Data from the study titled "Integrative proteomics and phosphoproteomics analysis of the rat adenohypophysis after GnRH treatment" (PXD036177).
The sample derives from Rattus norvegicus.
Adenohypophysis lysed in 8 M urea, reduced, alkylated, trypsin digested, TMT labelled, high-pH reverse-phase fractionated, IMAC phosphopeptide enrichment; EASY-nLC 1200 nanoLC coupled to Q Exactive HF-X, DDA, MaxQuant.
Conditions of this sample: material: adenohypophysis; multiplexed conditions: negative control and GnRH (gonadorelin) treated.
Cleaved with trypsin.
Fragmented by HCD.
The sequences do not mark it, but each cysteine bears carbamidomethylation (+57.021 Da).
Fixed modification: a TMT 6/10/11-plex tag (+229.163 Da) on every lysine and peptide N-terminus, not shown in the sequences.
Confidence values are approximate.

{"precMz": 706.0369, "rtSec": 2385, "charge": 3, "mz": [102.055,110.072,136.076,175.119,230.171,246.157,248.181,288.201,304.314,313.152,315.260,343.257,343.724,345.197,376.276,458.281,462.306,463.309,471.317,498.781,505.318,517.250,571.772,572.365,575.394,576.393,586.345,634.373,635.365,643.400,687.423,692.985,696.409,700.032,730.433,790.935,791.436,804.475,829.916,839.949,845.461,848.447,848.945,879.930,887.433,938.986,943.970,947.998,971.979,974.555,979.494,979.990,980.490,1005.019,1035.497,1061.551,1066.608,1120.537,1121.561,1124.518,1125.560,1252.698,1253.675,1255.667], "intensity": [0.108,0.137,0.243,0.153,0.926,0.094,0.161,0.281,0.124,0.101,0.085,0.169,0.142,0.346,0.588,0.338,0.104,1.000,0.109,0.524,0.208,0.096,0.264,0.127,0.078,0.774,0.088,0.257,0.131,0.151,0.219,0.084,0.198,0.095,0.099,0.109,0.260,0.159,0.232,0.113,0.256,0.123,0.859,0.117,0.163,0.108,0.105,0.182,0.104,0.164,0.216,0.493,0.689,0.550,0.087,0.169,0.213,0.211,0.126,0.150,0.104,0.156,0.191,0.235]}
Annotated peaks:
376.28 → y1
505.32 → y2
634.37 → y3
804.48 → y5
974.56 → y7
829.92 → y13++
887.43 → y14++
343.26 → b1
458.28 → b2
586.35 → b3
730.43 → y4-NH3
1124.52 → b8-H2O
315.26 → a1
700.03 → prec-H2O+++
102.06 → imm. E
136.08 → imm. Y
230.17 → whole tag
Matches: {"IDQYQGADAVGLEEK, carrying a sodium ion in place of a proton (+21.982 Da) at an undetermined site": "strong"}
Species: Rattus norvegicus
Precursor neutral mass: 2115.089 Da